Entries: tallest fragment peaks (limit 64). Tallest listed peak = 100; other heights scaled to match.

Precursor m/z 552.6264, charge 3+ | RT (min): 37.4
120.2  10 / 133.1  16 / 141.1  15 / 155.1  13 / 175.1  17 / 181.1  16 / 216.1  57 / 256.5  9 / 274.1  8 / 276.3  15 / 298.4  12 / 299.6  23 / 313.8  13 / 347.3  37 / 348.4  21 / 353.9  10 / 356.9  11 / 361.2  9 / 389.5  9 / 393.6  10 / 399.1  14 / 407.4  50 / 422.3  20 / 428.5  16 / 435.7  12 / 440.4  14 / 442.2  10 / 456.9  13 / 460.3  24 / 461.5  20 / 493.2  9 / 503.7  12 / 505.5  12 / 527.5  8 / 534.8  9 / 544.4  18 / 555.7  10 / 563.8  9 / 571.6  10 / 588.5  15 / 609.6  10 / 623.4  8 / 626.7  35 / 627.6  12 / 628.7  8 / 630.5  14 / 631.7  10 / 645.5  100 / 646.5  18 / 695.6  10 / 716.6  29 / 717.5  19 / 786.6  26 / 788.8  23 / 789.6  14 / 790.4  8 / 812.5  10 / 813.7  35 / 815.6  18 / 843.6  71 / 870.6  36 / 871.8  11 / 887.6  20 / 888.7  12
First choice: VRGIEAC(cam)GPAGQLATR
Conf.: high, 99%
Modifications: carbamidomethylation on C7; Theoretical neutral mass: 1654.8573 Da; Intensity explained: 49%; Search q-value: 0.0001; Observed mass: 1654.857 Da; Residues the ladder does not order: V1-R2, G3-A6
Fragment annotation: 175.1 y1+, 276.3 y2+, 347.3 y3+, 460.3 y4+, 588.5 y5+, 645.5 y6+, 716.6 y7+, 813.7 y8+, 407.4 y8++, 870.6 y9+, 256.5 b2+, 626.7 b6+, 313.8 b6++, 786.6 b7+, 843.6 b8+, 422.3 b8++, 534.8 b11++, 627.6 b6+ iso1, 646.5 y6+ iso1, 871.8 y9+ iso1

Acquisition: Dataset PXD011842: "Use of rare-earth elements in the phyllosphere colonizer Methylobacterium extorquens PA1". This one is from Methylorubrum extorquens PA1. Experimental condition: strain: PA1; material: bacterial cells. Digestion: trypsin. Peptides were fragmented with HCD and the spectra were recorded on Orbitrap Fusion. Low-resolution MS/MS; allow 0.5 m/z on fragment masses.